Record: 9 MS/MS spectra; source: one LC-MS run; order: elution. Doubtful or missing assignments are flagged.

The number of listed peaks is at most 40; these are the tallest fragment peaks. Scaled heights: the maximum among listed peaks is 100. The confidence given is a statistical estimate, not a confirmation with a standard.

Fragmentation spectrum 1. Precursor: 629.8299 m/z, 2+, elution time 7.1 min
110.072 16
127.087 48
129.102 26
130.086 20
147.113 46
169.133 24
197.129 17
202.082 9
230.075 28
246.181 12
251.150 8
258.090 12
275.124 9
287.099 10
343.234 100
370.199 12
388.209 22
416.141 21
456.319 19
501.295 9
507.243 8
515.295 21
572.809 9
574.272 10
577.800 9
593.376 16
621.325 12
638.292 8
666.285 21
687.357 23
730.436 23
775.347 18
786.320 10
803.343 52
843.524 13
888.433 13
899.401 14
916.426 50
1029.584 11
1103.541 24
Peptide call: NDGEIHHIPVK, 0.99
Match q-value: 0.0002
Peak assignments: y3 (343.23) | b7 (803.34) | b8 (916.43) | y1 (147.11) | b2 (230.08) | y1-H2O (129.10) | int. PV-CO (169.13) | y6 (730.44) | int. IHH (388.21) | y9^2 (515.30) | b4 (416.14) | b6 (666.29) | y1-NH3 (130.09) | y4 (456.32) | a7 (775.35) | int. PV (197.13) | y5 (593.38) | imm H (110.07) | b8-NH3 (899.40) | y7 (843.52) | a8 (888.43) | y2 (246.18) | y9 (1029.58) | b3 (287.10) | b7-NH3 (786.32) | int. HH (275.12) | a2 (202.08) | int. IHHI (501.30) | y10^2 (572.81) | b9^2 (507.24) | int. IH (251.15) | a6 (638.29)

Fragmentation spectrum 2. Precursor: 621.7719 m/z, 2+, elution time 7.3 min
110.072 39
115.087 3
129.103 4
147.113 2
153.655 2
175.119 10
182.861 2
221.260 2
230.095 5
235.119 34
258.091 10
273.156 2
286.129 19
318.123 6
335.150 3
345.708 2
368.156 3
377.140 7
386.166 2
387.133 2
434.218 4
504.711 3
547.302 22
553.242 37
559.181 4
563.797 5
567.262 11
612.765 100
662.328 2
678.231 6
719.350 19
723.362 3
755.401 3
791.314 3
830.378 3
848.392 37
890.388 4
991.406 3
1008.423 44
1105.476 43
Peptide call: HPC(cam)EGDIVC(cam)R, 0.99
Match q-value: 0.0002
Peak assignments: p-H2O^2 (612.77) | y8 (1008.42) | y9 (1105.48) | imm H (110.07) | y9^2 (553.24) | y7 (848.39) | b2 (235.12) | y4 (547.30) | y6 (719.35) | y1 (175.12) | int. PC(cam) (258.09) | b3-H2O (377.14) | b6-H2O (678.23) | y2-NH3 (318.12) | int. PC(cam)-CO (230.10) | y3 (434.22) | b8-H2O (890.39) | int. PC(cam)EGD (559.18) | b7-H2O (791.31) | y8^2 (504.71) | y7-H2O (830.38) | y2 (335.15) | int. PC(cam)E (387.13) | y5 (662.33)

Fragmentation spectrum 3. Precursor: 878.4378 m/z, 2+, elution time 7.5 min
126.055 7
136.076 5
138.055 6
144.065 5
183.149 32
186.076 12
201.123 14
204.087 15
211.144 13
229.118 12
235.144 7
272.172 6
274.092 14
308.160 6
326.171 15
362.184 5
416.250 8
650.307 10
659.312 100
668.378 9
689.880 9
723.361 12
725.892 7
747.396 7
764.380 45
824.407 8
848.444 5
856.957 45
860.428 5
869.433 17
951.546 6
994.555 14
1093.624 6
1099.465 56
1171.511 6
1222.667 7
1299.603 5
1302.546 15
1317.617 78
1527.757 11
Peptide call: EVPIPEEEKKDEE(cam)K, 0.10 / EVPIPEEEKKDE(cam)EK, 0.05 / EVPIPEE(cam)EKKDEEK, 0.05 / EVPIPEEE(cam)KKDEEK, 0.05
Positional isomers that this scan does not fully resolve.
Peak assignments (first sequence): y10^2 (659.31) | y10 (1317.62) | y12^2 (764.38) | int. PI-CO (183.15) | p-H2O^2 (869.43) | b3 (326.17) | a2 (201.12) | int. PI (211.14) | b2 (229.12) | y12 (1527.76) | y10-H2O^2 (650.31) | b3-H2O (308.16) | y10-H2O (1299.60)

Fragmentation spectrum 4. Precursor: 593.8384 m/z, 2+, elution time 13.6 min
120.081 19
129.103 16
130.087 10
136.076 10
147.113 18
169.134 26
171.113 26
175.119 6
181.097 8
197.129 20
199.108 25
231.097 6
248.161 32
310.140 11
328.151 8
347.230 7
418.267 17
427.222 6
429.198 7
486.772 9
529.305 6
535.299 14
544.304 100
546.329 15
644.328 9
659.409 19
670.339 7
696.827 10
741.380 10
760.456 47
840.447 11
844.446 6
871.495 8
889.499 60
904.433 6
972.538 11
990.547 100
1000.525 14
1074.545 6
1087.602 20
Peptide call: VPTETLQAVTK, 0.99
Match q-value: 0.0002
Peak assignments: y10^2 (544.30) | y9 (990.55) | y8 (889.50) | y7 (760.46) | y2 (248.16) | int. AV (171.11) | a2 (169.13) | int. PT (199.11) | b2 (197.13) | y10 (1087.60) | y6 (659.41) | y1 (147.11) | y4 (418.27) | y1-H2O (129.10) | y5 (546.33) | y10-H2O^2 (535.30) | y9-H2O (972.54) | int. PTE-H2O (310.14) | b8 (840.45) | y1-NH3 (130.09) | y9-H2O^2 (486.77) | int. PTE (328.15) | int. PT-H2O (181.10) | y8-H2O (871.50) | y3 (347.23) | int. PTET (429.20) | int. PTETLQ (670.34) | b4 (427.22) | int. TE (231.10)

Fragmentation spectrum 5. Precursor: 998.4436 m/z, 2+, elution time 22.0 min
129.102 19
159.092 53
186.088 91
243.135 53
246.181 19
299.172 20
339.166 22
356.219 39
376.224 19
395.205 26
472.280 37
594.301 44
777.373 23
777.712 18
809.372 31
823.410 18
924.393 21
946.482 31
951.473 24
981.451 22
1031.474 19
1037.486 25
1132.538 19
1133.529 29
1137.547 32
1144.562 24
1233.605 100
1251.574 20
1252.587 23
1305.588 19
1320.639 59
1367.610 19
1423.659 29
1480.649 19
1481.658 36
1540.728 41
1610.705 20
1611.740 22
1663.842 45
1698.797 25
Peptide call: VTWENDN(deam)GEQEVAQGYR, 0.35
Peak assignments: imm W (159.09) | y5 (594.30) | y3 (395.21) | y11 iso1 (1252.59) | y11 (1251.57) | y13 (1480.65)

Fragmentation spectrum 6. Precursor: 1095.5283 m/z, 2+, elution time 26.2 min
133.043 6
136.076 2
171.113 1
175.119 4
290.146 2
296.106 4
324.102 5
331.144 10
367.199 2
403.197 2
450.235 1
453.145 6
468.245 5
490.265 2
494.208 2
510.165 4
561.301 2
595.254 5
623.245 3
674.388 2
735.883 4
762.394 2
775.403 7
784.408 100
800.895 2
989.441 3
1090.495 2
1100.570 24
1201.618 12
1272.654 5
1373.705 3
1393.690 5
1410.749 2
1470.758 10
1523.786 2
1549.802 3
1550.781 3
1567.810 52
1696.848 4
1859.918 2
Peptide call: GIC(cam)YEPPTATPNSQLATVDR, 0.99
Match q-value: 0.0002
Peak assignments: y15^2 (784.41) | y15 (1567.81) | y10 (1100.57) | y11 (1201.62) | b3 (331.14) | y14 (1470.76) | y15-H2O^2 (775.40) | int. C(cam)YE (453.15) | imm C(cam) (133.04) | y12 (1272.65) | int. PPTAT (468.25) | a5 (595.25) | int. C(cam)Y (324.10) | y14^2 (735.88) | y1 (175.12) | y16 (1696.85) | int. C(cam)Y-CO (296.11) | y13 (1373.71) | y15-H2O (1549.80) | b9 (989.44) | y15-NH3 (1550.78) | b5 (623.25) | y5 (561.30) | y4 (490.27) | int. PPTA (367.20) | b10 (1090.50) | y6 (674.39) | y2 (290.15) | imm Y (136.08) | y17 (1859.92) | b4 (494.21) | b2 (171.11)

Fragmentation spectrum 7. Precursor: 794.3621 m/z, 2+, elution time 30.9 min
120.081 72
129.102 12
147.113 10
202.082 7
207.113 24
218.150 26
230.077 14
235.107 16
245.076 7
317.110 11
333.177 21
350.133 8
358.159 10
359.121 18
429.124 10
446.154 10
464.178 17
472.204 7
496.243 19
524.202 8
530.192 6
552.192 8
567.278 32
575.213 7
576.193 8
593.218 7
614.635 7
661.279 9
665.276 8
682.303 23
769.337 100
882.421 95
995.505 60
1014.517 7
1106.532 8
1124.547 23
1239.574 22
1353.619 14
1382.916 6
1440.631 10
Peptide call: FSNDELLSDAYDAK, 0.99
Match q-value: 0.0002
Peak assignments: y7 (769.34) | y8 (882.42) | imm F (120.08) | y9 (995.51) | y5 (567.28) | y2 (218.15) | a2 (207.11) | y6 (682.30) | y10 (1124.55) | y11 (1239.57) | y3 (333.18) | y4 (496.24) | int. NDE (359.12) | b4 (464.18) | b2 (235.11) | y12 (1353.62) | int. ND (230.08) | y1-H2O (129.10) | int. SND (317.11) | y1 (147.11) | int. DEL (358.16) | int. SNDE (446.15) | b5-NH3 (576.19) | y6-NH3 (665.28) | y10-H2O (1106.53) | int. DAY (350.13) | int. DE (245.08) | b5-H2O (575.21) | b5 (593.22) | int. NDEL (472.20) | int. SN (202.08)

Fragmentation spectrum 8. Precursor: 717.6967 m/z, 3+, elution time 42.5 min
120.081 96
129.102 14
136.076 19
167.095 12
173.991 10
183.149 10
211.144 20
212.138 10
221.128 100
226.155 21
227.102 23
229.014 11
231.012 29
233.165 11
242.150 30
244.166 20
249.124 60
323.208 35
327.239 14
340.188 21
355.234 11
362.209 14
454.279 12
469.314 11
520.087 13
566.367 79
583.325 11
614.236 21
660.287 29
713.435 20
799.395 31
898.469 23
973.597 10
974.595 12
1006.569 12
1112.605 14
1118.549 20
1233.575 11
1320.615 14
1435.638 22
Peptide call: TFLAGLIDSDGYVTDEHGIK, 0.90
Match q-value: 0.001
Peak assignments: a2 (221.13) | imm F (120.08) | b2 (249.12) | y7 (799.40) | int. LAG (242.15) | y8 (898.47) | y13 (1435.64) | y10 (1118.55) | imm Y (136.08) | y1-H2O (129.10) | b3 (362.21) | y12 (1320.62) | y4 (454.28) | int. LAGL (355.23) | y11 (1233.58) | y5 (583.33)

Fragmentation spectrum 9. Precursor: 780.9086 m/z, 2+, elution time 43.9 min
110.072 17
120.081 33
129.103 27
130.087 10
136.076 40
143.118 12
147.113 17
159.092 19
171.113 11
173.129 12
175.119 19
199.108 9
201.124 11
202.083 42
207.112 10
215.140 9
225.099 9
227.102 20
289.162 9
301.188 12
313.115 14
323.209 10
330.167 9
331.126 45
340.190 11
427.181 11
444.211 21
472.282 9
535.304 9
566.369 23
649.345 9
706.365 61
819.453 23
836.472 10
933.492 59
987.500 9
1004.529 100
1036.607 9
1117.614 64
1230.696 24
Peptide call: NSELLANLGNFVNR, 0.99
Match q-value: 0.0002
Peak assignments: y9 (1004.53) | y10 (1117.61) | y6 (706.37) | y8 (933.49) | b3 (331.13) | b2 (202.08) | imm F (120.08) | y11 (1230.70) | y7 (819.45) | b4 (444.21) | y1 (175.12) | b3-H2O (313.12) | int. LG-CO (143.12) | int. LG (171.11) | b4-NH3 (427.18) | y2 (289.16) | int. SEL (330.17) | y9-NH3 (987.50) | y5 (649.35) | y4 (535.30)

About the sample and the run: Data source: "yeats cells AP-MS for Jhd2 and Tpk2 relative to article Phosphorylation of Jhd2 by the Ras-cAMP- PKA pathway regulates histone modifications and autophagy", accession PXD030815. The origin of the sample is Saccharomyces cerevisiae. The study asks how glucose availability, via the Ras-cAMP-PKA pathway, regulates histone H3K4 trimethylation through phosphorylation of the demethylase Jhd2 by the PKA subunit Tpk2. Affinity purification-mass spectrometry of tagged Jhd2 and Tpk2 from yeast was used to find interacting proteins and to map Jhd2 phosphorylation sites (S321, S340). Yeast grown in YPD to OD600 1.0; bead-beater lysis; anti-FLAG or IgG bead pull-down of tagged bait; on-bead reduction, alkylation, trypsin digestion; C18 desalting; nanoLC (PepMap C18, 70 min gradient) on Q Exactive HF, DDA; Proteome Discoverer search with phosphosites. Digestion: trypsin. Fragmentation was carried out by HCD, with Q Exactive HF as the instrument.